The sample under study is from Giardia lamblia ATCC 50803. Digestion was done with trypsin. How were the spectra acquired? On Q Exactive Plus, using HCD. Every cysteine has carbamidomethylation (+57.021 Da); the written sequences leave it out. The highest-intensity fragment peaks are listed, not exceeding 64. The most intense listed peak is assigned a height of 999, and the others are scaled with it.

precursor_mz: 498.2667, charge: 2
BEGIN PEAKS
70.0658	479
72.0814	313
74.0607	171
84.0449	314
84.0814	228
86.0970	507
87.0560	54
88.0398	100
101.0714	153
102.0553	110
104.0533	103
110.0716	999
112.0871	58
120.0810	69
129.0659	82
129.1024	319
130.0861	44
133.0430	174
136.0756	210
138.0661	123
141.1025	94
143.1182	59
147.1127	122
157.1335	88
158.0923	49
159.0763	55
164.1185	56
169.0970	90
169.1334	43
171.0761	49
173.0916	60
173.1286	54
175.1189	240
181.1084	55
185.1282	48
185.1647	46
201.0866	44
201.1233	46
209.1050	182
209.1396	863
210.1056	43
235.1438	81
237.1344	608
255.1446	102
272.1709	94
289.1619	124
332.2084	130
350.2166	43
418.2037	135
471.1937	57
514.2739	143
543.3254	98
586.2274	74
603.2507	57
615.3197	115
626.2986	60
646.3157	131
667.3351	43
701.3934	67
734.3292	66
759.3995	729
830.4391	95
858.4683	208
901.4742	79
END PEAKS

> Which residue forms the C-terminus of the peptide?
R = arginine.

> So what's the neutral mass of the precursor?
Neutral mass = 2 × (m/z − 1.00728) = 994.519 Da.

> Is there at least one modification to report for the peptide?
No.

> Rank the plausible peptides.
#1 HVLLDENR (high)

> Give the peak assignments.
110.0716 -> immonium H, 209.1396 -> a2, 759.3995 -> y6, 237.1344 -> b2, 86.0970 -> immonium L/I, 84.0449 -> immonium E-H2O, 72.0814 -> immonium V, 175.1189 -> y1, 858.4683 -> y7, 418.2037 -> y3, 646.3157 -> y5, 332.2084 -> b3-H2O, 289.1619 -> y2, 102.0553 -> immonium E, 88.0398 -> immonium D, 112.0871 -> immonium R-NH3, 87.0560 -> immonium N, 158.0923 -> y1-NH3, 350.2166 -> b3

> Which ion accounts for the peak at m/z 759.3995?
The peak at m/z 759.3995 belongs to y6, i.e. the last 6 residues (LLDENR), charge 1+.